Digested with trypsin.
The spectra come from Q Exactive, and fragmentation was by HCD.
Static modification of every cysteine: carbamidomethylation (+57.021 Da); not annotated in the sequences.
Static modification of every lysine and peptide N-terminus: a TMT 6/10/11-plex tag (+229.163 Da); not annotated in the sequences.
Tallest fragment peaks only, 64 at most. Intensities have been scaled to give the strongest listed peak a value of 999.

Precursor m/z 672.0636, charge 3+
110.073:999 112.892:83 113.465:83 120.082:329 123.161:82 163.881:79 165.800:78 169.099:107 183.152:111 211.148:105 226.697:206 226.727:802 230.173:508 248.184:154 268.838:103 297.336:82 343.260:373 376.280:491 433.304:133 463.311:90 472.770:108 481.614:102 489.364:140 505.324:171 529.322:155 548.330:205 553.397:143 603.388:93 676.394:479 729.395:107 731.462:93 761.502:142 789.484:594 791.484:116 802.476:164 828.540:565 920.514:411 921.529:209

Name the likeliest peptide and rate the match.
  DIAFLMHEPLLEK, 0.99

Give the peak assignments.
* 376.28 = y1
* 505.32 = y2
* 828.54 = y5
* 529.32 = b3
* 676.39 = b4
* 789.48 = b5
* 920.51 = b6
* 183.15 = int. PL-28
* 211.15 = int. PL
* 110.07 = imm. H
* 120.08 = imm. F
* 230.17 = tag ion
* 921.53 = b6+i

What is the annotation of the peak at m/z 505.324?
The identity of the m/z 505.324 peak is y2: the last 2 residues (EK), charge 1+.

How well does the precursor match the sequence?
+15.6 ppm, based on a calculated m/z of 672.0531.